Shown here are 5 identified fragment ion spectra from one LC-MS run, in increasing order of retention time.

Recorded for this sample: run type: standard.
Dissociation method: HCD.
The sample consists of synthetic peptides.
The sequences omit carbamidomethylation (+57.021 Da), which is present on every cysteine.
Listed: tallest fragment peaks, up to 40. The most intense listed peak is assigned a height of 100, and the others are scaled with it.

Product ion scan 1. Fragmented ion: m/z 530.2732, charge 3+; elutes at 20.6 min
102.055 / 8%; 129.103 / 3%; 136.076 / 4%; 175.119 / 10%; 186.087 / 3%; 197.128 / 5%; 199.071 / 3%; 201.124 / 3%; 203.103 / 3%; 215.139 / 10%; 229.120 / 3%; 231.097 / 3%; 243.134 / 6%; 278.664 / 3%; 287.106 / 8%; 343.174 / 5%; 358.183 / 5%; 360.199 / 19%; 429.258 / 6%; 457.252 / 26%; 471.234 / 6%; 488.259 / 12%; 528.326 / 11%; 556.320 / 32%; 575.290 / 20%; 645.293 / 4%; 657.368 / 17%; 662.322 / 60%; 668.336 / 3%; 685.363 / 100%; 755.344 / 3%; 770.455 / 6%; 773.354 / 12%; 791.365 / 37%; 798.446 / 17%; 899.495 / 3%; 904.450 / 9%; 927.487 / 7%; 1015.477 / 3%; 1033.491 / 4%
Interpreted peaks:
- y1 +R, 175.119
- y3 +GQ, 360.199
- y4 +Q, 488.259
- y5 +S, 575.290
- y6 +S, 662.322
- y7 +E, 791.365
- y8 +I, 904.450
- y9 +E, 1033.491
- b3 +RNS, 358.183
- b4 +V, 457.252
- b5 +V, 556.320
- b5^2, 278.664
- b6 +E, 685.363
- b7 +I, 798.446
- b8 +E, 927.487
- y3-NH3, 343.174
- y4-NH3, 471.234
- y6-NH3, 645.293
- y7-H2O, 773.354
- y9-H2O, 1015.477
- b6-NH3, 668.336
- a4, 429.258
- a5, 528.326
- a6, 657.368
- a7, 770.455
- a8, 899.495
- internal QG, 186.087
- internal VE-CO, 201.124
- internal EI-CO, 215.139
- internal VE, 229.120
- internal EI, 243.134
- E immonium, 102.055
Top candidate: RNSVVEIESSQGQR
Estimated probability: 99%
Chemical formula: C63H109N23O25

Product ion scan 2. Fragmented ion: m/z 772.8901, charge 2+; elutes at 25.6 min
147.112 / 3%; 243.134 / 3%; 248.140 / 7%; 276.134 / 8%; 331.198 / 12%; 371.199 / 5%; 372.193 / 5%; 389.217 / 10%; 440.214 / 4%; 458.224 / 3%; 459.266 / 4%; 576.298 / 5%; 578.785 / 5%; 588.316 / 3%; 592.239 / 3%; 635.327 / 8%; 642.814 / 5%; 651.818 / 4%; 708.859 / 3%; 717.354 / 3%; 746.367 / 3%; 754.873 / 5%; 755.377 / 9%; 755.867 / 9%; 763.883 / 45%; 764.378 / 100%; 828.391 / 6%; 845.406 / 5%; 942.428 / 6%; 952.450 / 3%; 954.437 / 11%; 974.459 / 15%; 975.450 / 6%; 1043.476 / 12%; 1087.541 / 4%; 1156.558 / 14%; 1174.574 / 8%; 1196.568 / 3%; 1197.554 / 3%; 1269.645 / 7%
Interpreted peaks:
- y1 +K, 147.112
- y3 +PS, 331.198
- y6 +GST, 576.298
- y8 +HD, 828.391
- y9 +N, 942.428
- y10 +T, 1043.476
- y11 +L, 1156.558
- y11^2, 578.785
- y12 +I, 1269.645
- y12^2, 635.327
- y13^2 +F, 708.859
- b2 +QF, 276.134
- b3 +I, 389.217
- b3-NH3, 372.193
- b8-NH3, 952.450
- b11-H2O, 1196.568
- b11-NH3, 1197.554
- a2, 248.140
- precursor-H2O^2, 763.883
- precursor-NH3^2, 764.378
Top candidate: QFILTNHDGSTPSK
Estimated probability: 99%
Chemical formula: C67H105N19O23

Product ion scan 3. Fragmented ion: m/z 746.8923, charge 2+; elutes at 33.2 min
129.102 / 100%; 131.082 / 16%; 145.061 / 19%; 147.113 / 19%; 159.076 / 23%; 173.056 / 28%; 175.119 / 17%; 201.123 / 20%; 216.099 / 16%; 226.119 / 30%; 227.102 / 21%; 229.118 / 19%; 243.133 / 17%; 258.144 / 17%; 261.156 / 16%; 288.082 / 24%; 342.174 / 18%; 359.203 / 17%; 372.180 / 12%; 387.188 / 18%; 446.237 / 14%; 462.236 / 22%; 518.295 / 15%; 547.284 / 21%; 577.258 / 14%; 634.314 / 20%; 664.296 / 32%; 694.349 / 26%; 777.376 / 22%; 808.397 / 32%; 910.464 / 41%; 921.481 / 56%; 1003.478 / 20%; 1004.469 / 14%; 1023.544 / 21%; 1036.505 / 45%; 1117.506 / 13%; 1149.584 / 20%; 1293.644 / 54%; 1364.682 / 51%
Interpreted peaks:
- y1 +R, 175.119
- y3 +PS, 359.203
- y4 +S, 446.237
- y5 +T, 547.284
- y6 +F, 694.349
- y7 +N, 808.397
- y8 +L, 921.481
- y9 +D, 1036.505
- y10 +L, 1149.584
- y12 +GS, 1293.644
- y13 +A, 1364.682
- y3-NH3, 342.174
- internal AGS, 216.099
- internal GSL, 258.144
Top candidate: KAGSLDLNFTSPSR
Estimated probability: 99%
Chemical formula: C64H105N19O22
Another precursor seems to contribute: DGDSGGPELSDWEK, charge 2, m/z 746.32; its peaks: y1 147.113, b2 173.056, b3 288.082, y3 462.236, y4 577.258, y5 664.296, y6 777.376, y8 1003.478

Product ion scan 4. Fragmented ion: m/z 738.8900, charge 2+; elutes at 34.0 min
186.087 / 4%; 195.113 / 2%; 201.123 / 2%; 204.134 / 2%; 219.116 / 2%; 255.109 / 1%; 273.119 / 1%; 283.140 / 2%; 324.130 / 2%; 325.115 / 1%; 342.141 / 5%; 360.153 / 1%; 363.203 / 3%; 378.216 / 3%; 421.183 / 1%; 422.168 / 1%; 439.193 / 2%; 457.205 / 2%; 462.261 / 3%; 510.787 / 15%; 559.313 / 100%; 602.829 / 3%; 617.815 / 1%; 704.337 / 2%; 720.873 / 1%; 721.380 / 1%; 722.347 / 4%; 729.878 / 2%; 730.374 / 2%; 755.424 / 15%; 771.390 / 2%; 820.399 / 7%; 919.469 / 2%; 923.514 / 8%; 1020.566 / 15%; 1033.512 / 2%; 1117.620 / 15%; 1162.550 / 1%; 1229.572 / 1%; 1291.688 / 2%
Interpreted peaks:
- y6, 755.424
- y8 +PA, 923.514
- y8^2, 462.261
- y9 +P, 1020.566
- y9^2, 510.787
- y10 +P, 1117.620
- y10^2, 559.313
- y11^2 +S, 602.829
- y12 +S, 1291.688
- b2 +GQ, 186.087
- b3 +S, 273.119
- b4 +S, 360.153
- b5 +P, 457.205
- b8 +PPA, 722.347
- b3-H2O, 255.109
- b4-H2O, 342.141
- b5-H2O, 439.193
- b8-H2O, 704.337
- precursor-H2O^2, 729.878
- precursor-NH3^2, 730.374
- internal PP, 195.113
- internal PPPA, 363.203
Top candidate: GQSSPPPAPPICLR
Estimated probability: 90%
Chemical formula: C64H105N19O19S
Another precursor seems to contribute: ISLENVGCASQIGK, charge 2, m/z 738.38; its peaks: b2 201.123, y2 204.134, y8 820.399, y9 919.469, y10 1033.512, y11 1162.550

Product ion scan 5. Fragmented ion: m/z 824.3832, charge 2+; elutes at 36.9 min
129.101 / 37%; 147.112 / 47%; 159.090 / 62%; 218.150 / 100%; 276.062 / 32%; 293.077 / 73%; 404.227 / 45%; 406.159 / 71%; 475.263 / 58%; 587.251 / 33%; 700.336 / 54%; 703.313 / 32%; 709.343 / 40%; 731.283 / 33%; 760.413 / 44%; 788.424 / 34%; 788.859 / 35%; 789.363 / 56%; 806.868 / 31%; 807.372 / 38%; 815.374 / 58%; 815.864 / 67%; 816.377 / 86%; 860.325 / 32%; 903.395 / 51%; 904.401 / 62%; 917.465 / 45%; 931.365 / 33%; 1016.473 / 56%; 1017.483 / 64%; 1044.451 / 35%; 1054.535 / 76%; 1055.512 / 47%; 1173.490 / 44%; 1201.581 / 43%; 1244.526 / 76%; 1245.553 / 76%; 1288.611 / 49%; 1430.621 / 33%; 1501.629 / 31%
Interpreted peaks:
- y1 +K, 147.112
- y2 +A, 218.150
- y3 +W, 404.227
- y4 +A, 475.263
- y7 +ALE, 788.424
- y8 +E, 917.465
- y9 +H, 1054.535
- y10 +F, 1201.581
- y11 +S, 1288.611
- y13^2 +CQ, 788.859
- b6, 731.283
- b7 +E, 860.325
- b8 +A, 931.365
- b9 +L, 1044.451
- b10 +E, 1173.490
- b10^2, 587.251
- b11 +A, 1244.526
- b12 +W, 1430.621
- b13 +A, 1501.629
- y1-H2O, 129.101
- y12-NH3^2, 700.336
- precursor-H2O^2, 815.374
- precursor-NH3^2, 815.864
- W immonium, 159.090
- y13^2 isotope, 789.363
Top candidate: ACQSFHEALEAWAK
Estimated probability: 99%
Chemical formula: C73H106N20O22S